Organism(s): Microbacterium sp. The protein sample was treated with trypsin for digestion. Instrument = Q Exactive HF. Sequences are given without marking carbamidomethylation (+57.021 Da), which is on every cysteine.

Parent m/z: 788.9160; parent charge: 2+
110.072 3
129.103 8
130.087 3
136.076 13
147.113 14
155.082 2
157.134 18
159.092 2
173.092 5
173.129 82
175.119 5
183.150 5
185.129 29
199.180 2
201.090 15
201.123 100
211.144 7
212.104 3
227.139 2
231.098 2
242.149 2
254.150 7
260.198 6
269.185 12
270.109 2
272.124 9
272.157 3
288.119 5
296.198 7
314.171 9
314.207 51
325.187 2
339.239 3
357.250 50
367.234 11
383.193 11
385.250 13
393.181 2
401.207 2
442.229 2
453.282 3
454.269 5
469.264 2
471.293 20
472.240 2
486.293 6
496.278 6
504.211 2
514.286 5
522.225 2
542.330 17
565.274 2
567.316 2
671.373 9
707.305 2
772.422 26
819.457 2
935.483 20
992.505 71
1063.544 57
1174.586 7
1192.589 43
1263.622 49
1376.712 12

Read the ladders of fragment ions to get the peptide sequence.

The 2+ precursor ion, m/z 788.9160, has neutral mass 1575.817 Da.

Starting from water plus a proton (19.018), the y series reads from the C-terminus:
y1 147.113: +128.095 = K
y2 260.198: +113.085 = L/I
y3 357.250: +97.052 = P
y4 471.293: +114.043 = N
y5 542.330: +71.037 = A
y6 671.373: +129.043 = E
y7 772.422: +101.049 = T
y8 935.483: +163.061 = Y
y9 992.505: +57.022 = G
y10 1063.544: +71.039 = A
y11 1192.589: +129.045 = E
y12 1263.622: +71.033 = A
y13 1376.712: +113.090 = L/I
Intact peptide (MH+) less the final y ion: 200.11 = possibly L/I + S, or T + V

Here is the b series, read from the N-terminus and starting from a proton (1.007):
b2 201.123: +200.116 = possibly L/I + S, or T + V
b3 314.207: +113.084 = L/I
b5 514.286: +200.079 = possibly A + E

Putting the steps together: [gap 200.116]LAEAGYTEANPLK. This is not a full sequence. Leu and Ile weigh the same, so both are written L.

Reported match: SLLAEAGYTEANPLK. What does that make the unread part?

- SL: calculated 200.116, observed 200.116
Its calculated mass is 1575.814 Da, and the precursor gives 1575.817.

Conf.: almost certain, 99%
Marked peaks:
b2: 201.123
a2: 173.129
y9: 992.505
y10: 1063.544
b3: 314.207
y3: 357.250
y12: 1263.622
y11: 1192.589
int. LA: 185.129
y7: 772.422
y4: 471.293
y8: 935.483
int. LA-CO: 157.134
y5: 542.330
y1: 147.113
immonium Y: 136.076
y13: 1376.712
b4-H2O: 367.234
y6: 671.373
int. AEA: 272.124
int. LAE: 314.171
y1-H2O: 129.103
b3-H2O: 296.198
y11-H2O: 1174.586
int. PL: 211.144
a5: 486.293
y2: 260.198
b5-H2O: 496.278
y4-NH3: 454.269
int. PL-CO: 183.150
b5: 514.286
y3-H2O: 339.239
y1-NH3: 130.087
int. NP: 212.104
y4-H2O: 453.282
int. NPL: 325.187
b6-H2O: 567.316
int. TE: 231.098